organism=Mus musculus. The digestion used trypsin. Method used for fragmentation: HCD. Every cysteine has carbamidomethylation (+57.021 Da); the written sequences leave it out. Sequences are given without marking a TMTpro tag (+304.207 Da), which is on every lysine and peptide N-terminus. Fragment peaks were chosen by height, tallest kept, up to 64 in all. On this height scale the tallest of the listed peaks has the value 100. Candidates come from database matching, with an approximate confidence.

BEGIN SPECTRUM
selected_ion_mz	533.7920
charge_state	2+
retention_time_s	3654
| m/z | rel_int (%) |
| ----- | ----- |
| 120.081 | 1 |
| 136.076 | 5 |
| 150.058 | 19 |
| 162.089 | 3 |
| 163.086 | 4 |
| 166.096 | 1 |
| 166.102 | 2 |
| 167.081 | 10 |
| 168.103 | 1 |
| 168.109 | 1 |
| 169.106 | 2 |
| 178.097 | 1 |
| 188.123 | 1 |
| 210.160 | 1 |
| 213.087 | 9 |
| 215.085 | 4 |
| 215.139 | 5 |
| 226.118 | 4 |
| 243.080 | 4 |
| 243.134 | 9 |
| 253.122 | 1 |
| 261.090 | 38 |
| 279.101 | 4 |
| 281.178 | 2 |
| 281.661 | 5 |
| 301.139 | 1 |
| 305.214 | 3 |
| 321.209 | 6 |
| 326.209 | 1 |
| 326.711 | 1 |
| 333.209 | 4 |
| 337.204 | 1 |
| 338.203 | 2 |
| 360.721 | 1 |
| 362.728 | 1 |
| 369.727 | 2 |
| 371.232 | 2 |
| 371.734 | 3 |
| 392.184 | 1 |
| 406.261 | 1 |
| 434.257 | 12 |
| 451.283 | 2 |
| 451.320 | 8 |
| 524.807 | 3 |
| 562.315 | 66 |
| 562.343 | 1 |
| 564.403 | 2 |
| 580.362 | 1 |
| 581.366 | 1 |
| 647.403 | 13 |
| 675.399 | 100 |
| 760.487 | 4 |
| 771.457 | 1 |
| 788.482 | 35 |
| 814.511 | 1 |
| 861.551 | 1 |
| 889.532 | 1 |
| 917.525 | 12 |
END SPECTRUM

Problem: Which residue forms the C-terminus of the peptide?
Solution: It is methionine (M).

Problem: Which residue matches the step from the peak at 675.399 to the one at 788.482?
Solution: The spacing of 113.083 matches leucine or isoleucine (L/I), whose residue mass is 113.084.

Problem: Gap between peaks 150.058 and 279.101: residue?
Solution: A difference of 129.043 is observed; it matches glutamate (E), residue mass 129.043.

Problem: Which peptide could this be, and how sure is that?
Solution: AGEIIEM
Match confidence: 90%

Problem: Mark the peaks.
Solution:
675.399  b4+
562.315  b3+
261.090  y2-H2O+
788.482  b5+
150.058  y1+
647.403  a4+
917.525  b6+
243.134  internal EI
215.139  internal EI-CO
279.101  y2+
760.487  a5+
305.214  intact tag
392.184  y3+
889.532  a6+

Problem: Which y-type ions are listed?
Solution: y1, y2 and y3.

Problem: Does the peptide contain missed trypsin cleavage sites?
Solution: It has none.